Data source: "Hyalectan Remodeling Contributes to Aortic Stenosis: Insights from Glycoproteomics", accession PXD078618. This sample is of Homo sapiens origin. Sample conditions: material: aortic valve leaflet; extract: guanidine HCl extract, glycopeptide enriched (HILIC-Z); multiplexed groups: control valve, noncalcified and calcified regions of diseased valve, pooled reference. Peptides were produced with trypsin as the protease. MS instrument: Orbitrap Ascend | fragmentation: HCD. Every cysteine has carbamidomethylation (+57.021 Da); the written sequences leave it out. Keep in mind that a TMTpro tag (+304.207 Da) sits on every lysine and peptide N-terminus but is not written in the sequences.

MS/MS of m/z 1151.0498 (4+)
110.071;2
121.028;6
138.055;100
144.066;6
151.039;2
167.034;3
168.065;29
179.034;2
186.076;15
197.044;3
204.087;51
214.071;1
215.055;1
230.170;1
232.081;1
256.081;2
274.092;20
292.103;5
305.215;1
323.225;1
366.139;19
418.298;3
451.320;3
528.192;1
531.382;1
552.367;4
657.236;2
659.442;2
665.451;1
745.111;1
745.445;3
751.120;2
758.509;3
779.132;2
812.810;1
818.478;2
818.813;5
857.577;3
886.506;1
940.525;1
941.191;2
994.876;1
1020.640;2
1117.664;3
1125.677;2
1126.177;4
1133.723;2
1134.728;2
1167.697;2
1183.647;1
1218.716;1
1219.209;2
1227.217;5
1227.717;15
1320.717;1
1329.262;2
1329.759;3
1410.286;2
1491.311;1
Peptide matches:
* LLQVVYLHSNNITK carrying about 2351 Da of N-glycan of unsettled composition 0.90
Observed mass: 4600.170 Da
Matched peaks: {"y(1)": 451.320, "y(2)": 552.367, "y(3)": 665.451, "b(1)": 418.298, "b(2)": 531.382, "b(3)": 659.442, "b(4)": 758.509, "b(5)": 857.577, "b(6)": 1020.640, "b(7)": 1133.723, "HexNAc fragment": 138.055, "HexNAc fragment": 144.066, "HexNAc-2H2O": 168.065, "HexNAc-H2O": 186.076, "HexNAc": 204.087, "HexHexNAc": 366.139, "Hex2HexNAc": 528.192, "Y1^3": 818.478, "Y0^2": 1125.677, "Y1^2": 1227.217, "Imm-H": 110.071, "intact tag": 305.215, "Y0^2 M+1": 1126.177, "b(7) M+1": 1134.728}